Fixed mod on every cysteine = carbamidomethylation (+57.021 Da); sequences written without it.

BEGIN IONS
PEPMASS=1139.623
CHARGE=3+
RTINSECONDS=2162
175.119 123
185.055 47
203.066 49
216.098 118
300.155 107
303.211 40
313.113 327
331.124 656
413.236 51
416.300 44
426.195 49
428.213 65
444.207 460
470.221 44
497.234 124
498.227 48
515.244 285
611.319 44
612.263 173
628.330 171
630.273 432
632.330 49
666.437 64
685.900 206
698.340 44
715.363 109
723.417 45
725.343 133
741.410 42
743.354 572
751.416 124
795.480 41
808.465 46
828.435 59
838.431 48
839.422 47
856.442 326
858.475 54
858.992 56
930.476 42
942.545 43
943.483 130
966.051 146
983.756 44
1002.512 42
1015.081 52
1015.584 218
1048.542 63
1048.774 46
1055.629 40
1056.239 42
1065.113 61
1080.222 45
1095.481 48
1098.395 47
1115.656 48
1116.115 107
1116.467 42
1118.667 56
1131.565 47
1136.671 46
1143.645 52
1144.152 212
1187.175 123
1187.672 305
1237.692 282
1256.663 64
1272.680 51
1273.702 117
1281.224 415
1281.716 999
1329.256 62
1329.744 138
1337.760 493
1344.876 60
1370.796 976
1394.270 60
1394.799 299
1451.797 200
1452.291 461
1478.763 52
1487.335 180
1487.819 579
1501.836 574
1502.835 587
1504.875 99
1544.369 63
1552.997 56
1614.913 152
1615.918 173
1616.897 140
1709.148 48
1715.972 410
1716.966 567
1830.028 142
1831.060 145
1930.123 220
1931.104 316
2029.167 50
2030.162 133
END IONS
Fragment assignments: y1 +R (175.119), y2 +K (303.211), y3 +I (416.300), y5 +HI (666.437), y6 +E (795.480), y7 +F (942.545), y8 +I (1055.629), y11 +PAF (1370.796), y11^2+ (685.900), y12 +M (1501.836), y12^2+ (751.416), y13 +I (1614.913), y14 +T (1715.972), y14^2+ (858.475), y16 +TI (1930.123), y17 +V (2029.167), y17^2+ (1015.081), y20^2+ +GTV (1143.645), y21^2+ +S (1187.175), y22^2+ +T (1237.692), y23^2+ +S (1281.224), y24^2+ +L (1337.760), y25^2+ +I (1394.270), y26^2+ +D (1451.797), y27^2+ +A (1487.335), b2 +DS (203.066), b3 +Q (331.124), b4 +I (444.207), b5 +A (515.244), b6 +D (630.273), b7 +I (743.354), b8 +L (856.442), b9 +S (943.483), b11 +TS (1131.565), y23-NH3^2+ (1272.680), y24-NH3^2+ (1329.256), b2-H2O (185.055), b3-H2O (313.113), b4-H2O (426.195), b5-H2O (497.234), b5-NH3 (498.227), b6-H2O (612.263), b7-H2O (725.343), b8-H2O (838.431), b8-NH3 (839.422), a7 (715.363), SQ internal (216.098), IAD internal (300.155), IADI internal (413.236), QIAD internal (428.213), y21^2+ iso1 (1187.672), y23^2+ iso1 (1281.716), y26^2+ iso1 (1452.291), y12 iso1 (1502.835), y13 iso1 (1615.918), y14 iso1 (1716.966)
Rank 1: DSQIADILSTSGTVVTITIMPAFIFEHIIKR
Confidence: confident, 99%
Mods: none | Theoretical neutral mass: 3415.8425 Da | Share of listed intensity explained: 74% | Protein's organism: Homo sapiens | Order taken from the database: D1-S2, G12-V14, T16-I17, P21-F23, H27-I28

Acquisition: Source species: Homo sapiens. The proteins were cleaved with trypsin. Spectra were acquired by HCD fragmentation.